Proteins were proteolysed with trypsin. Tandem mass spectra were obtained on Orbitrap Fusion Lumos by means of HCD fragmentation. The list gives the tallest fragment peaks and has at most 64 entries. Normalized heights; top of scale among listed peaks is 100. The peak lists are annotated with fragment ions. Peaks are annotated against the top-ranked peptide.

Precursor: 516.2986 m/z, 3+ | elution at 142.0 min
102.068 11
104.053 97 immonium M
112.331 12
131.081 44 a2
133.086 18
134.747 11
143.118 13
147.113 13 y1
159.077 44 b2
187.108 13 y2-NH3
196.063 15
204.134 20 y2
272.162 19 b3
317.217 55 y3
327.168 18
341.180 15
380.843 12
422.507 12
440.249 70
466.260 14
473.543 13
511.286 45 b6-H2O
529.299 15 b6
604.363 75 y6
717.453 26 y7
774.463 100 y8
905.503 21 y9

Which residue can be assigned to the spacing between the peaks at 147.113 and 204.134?
The peaks are 57.021 apart, matching glycine (G) with residue mass 57.021.

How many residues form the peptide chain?
Length: 16 residues.

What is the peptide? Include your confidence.
SALASVIMGLSTVLGK
P(correct): 99%

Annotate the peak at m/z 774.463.
Assignment for m/z 774.463: y8, i.e. the last 8 residues (GLSTVLGK), charge 1+.

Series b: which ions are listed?
b2, b3 and b6.